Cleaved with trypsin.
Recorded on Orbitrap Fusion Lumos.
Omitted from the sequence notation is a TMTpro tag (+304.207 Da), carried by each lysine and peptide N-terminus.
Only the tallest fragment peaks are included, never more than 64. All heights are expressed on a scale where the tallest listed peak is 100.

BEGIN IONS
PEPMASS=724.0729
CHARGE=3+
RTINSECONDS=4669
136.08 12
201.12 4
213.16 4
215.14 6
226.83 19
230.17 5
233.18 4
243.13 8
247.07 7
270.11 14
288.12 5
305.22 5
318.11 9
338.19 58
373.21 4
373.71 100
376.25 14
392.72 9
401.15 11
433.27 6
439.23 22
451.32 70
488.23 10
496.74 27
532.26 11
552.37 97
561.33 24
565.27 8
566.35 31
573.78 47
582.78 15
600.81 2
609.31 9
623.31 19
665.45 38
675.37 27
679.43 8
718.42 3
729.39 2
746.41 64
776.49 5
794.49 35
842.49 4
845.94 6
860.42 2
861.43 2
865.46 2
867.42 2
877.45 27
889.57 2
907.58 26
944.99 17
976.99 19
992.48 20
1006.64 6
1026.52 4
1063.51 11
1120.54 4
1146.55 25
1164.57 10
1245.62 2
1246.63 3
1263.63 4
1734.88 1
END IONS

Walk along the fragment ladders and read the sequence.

The precursor m/z of 724.0729 at charge 3+ translates to a neutral mass of 2169.197 Da.

y series | from C-terminus | start H2O + H+ (19.018):
y1 451.32: +432.30 = K(+304.21)
y2 552.37: +101.05 = T
y3 665.45: +113.08 = L/I
y4 794.49: +129.04 = E
y5 907.58: +113.09 = L/I
y6 1006.64: +99.06 = V
Beyond the last y ion, up to the whole peptide (MH+): 1163.56 = a stretch of undetermined residues

From the N-terminus, the b series, with one proton (1.007) as its origin:
b1 376.25: +375.24 = A with the terminal +304.21
b2 433.27: +57.02 = G
b3 561.33: +128.06 = Q
b4 675.37: +114.04 = N
b5 746.41: +71.04 = A
b6 877.45: +131.04 = M
b7 992.48: +115.03 = D
b8 1063.51: +71.03 = A
b9 1164.57: +101.06 = T
b10 1263.63: +99.06 = V

Matched to AGQNAMDATVLEITK, 2169.196 Da calc. Telling L from I takes more than these masses.

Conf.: 0.99
Identified fragments: {"internal-TV": 201.12, "internal-VL": 213.16, "internal-IT": 215.14, "internal-LE": 243.13, "internal-MD": 247.07, "internal-DAT-H2O": 270.11, "internal-DAT": 288.12, "tag ion": 305.22, "internal-AMD": 318.11, "b1": 376.25, "b2": 433.27, "y1": 451.32, "y2": 552.37, "b3": 561.33, "y3": 665.45, "b4": 675.37, "a5": 718.42, "b5-NH3": 729.39, "b5": 746.41, "y4-H2O": 776.49, "y4": 794.49, "b6-NH3": 860.42, "b6": 877.45, "y5-H2O": 889.57, "y5": 907.58, "b7": 992.48, "y6": 1006.64, "b8": 1063.51, "b9-H2O": 1146.55, "b9": 1164.57, "b10-H2O": 1245.62, "b10-H2O+i": 1246.63, "b10": 1263.63}